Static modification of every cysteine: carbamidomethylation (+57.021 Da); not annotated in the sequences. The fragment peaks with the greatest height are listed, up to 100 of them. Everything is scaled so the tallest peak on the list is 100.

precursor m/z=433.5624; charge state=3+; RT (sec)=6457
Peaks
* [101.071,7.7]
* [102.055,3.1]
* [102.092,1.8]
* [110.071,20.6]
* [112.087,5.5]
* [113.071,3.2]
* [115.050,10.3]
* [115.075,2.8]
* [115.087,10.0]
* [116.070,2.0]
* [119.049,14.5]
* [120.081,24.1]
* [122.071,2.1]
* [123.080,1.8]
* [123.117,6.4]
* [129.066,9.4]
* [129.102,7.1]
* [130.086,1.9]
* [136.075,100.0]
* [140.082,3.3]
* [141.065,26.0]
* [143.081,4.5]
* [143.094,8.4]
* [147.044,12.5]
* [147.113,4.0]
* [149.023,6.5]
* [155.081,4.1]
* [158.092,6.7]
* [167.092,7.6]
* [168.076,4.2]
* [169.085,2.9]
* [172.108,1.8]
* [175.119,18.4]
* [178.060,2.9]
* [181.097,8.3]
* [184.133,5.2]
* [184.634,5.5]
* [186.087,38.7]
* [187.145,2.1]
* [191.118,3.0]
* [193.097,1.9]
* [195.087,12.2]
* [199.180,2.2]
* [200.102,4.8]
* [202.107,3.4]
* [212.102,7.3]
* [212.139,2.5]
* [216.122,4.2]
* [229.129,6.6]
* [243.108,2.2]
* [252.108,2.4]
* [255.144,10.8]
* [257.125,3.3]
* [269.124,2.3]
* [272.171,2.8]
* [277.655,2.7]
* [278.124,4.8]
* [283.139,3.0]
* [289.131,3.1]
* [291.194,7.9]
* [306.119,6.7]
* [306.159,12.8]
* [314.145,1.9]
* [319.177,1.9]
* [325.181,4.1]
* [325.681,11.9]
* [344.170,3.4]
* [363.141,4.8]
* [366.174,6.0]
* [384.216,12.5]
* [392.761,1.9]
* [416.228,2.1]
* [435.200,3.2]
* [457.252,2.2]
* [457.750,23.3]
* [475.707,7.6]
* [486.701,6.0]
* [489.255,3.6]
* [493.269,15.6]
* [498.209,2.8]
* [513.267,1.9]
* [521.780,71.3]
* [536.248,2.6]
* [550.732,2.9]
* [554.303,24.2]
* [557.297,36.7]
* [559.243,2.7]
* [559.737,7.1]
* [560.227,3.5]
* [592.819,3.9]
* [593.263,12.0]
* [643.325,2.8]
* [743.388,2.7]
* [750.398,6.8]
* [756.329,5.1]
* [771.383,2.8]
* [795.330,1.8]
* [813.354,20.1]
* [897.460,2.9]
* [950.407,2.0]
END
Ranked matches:
1. GGAAGAFGRPGGAPR 99%
Modified residues: none
Share of listed intensity explained: 42%
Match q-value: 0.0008
Measured neutral mass: 1297.665 Da
Order not shown by the fragments: G8-R9
Assigned peaks: 112.087 imm R-NH3, 115.050 b2, 120.081 imm F, 158.092 a3, 168.076 b3-H2O, 172.108 y3^2, 175.119 y1, 186.087 b3, 200.102 internal GAA, 212.102 internal PGG, 229.129 y5^2, 255.144 y2-NH3, 257.125 b4, 272.171 y2, 277.655 y6^2, 283.139 internal PGGA, 314.145 b5, 384.216 y8^2, 457.252 y5, 457.750 y9^2, 493.269 y10^2, 513.267 y11-NH3^2, 521.780 y11^2, 554.303 y6, 557.297 y12^2, 592.819 y13^2, 750.398 y8-NH3, 897.460 y9-NH3

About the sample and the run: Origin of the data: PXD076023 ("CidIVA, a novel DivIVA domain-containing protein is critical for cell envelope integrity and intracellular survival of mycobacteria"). Sample conditions: organism: Mycobacterium smegmatis; material: cell lysate immunoprecipitate; treatment: anti-FLAG pull-down; time: 12 h growth. The peptides come from proteins digested with trypsin. Note that the data were acquired on orbitrap with HCD fragmentation.